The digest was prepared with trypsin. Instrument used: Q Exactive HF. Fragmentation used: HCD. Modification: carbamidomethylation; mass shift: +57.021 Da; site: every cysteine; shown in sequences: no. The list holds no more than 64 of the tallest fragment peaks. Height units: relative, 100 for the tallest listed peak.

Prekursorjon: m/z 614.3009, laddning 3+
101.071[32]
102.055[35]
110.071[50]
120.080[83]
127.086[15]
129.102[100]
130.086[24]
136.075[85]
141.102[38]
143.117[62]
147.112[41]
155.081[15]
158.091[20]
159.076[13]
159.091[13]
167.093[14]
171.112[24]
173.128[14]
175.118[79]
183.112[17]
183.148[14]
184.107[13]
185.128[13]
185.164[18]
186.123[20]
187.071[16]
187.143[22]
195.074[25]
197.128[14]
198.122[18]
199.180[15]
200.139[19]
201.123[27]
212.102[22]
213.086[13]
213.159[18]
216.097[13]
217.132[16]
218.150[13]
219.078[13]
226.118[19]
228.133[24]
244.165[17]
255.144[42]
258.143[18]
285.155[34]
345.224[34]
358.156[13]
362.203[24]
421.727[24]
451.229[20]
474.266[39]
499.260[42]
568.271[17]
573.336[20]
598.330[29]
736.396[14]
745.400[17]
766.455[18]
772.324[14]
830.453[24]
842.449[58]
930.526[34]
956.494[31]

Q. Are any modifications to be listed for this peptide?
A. Yes. What should be reported: oxidation on M7.

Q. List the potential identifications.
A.
1. NPEGVAM[Oxidation]GINPFVHGSAK	99%

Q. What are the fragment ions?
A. 147.112 is y1, 218.150 is y2, 362.203 is y4, 499.260 is y5, 598.330 is y6, 745.400 is y7, 842.449 is y8, 421.727 is y8^2, 956.494 is y9, 212.102 is b2, 568.271 is b6, 772.324 is b8, 129.102 is y1-H2O, 130.086 is y1-NH3, 200.139 is y2-H2O, 201.123 is y2-NH3, 195.074 is b2-NH3, 184.107 is a2, 216.097 is internal GSA, 228.133 is internal GVA, 285.155 is internal GIN, 102.055 is imm(E), 110.071 is imm(H), 120.080 is imm(F)